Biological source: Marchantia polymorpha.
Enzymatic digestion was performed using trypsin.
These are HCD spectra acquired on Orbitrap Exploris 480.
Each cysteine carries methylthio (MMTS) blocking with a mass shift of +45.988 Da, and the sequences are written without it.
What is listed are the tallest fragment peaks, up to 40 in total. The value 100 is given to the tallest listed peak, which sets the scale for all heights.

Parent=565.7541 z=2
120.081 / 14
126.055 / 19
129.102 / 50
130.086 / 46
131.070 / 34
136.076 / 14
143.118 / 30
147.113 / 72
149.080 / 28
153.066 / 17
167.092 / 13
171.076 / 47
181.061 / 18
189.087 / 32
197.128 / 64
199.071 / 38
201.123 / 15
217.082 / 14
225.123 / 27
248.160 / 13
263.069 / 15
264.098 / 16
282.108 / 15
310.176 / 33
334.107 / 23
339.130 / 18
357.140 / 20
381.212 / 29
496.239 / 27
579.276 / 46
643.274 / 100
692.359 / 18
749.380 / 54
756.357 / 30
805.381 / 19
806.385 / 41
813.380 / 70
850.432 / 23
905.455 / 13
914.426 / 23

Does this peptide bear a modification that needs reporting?
Yep: oxidation on M6.

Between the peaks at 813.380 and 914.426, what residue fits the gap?
The gap equals 101.046 and corresponds to threonine (T), which has a residue mass of 101.048.

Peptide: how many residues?
Its length is 10 residues.

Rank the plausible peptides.
ESTGIM(ox)DAYK (prob. 0.99)

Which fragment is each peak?
y5 at 643.274 | y1 at 147.113 | y7 at 813.380 | y7-CH4SO at 749.380 | y1-H2O at 129.102 | y1-NH3 at 130.086 | y5-CH4SO at 579.276 | b2-H2O at 199.071 | y2 at 310.176 | a2 at 189.087 | y6 at 756.357 | y3 at 381.212 | y4 at 496.239 | y8 at 914.426 | internal-M(ox)DA at 334.107 | y8-CH4SO at 850.432 | b4-H2O at 357.140 | y6-CH4SO at 692.359 | internal-M(ox)D at 263.069 | b2 at 217.082 | imm. Y at 136.076

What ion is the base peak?
The ion observed at m/z 643.274 is y5. It represents the last 5 residues (MDAYK), charge 1+.

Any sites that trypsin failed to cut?
None present.